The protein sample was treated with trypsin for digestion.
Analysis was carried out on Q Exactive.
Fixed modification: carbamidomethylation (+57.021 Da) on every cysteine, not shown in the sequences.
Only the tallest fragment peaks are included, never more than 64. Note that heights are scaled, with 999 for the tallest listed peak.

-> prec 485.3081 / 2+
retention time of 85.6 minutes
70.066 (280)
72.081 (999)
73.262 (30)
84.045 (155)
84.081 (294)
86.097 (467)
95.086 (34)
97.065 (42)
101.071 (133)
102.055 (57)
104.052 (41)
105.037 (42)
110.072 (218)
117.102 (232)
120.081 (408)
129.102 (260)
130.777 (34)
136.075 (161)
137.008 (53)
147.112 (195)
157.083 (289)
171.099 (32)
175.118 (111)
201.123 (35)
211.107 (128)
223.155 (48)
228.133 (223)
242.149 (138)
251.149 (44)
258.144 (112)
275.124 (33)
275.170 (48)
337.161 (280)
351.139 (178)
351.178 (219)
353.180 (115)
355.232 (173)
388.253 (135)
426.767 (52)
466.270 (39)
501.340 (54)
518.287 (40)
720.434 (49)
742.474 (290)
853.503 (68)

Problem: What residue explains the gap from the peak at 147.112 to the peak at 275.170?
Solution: That is a gap of 128.058, so it matches glutamine (Q) (residue mass 128.059).

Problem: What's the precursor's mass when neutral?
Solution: Evaluating 2 × (m/z − 1.00728) gives 968.602 Da.

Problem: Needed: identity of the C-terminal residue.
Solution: Lysine (K).

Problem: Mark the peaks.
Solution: y1 +K 147.112; y2 +Q 275.170; y3 +L 388.253; y4 +L 501.340; y6 +LQ 742.474; b2 +VQ 228.133; y1-18 129.102; y2-17 258.144; y7-17 853.503; b2-17 211.107; internal LQL 355.232; V immonium 72.081; Q-17 immonium 84.045; K-17 immonium 84.081; L/I immonium 86.097; Q immonium 101.071

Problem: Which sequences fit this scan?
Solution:
#1 VQLQLLQK - 98%

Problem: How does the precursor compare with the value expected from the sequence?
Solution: By calculation the m/z is 485.3082, which means an error of -0.2 ppm.

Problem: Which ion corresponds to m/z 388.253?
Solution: What appears at m/z 388.253 is y3, namely the last 3 residues (LQK), charge 1+.

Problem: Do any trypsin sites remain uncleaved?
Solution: Zero.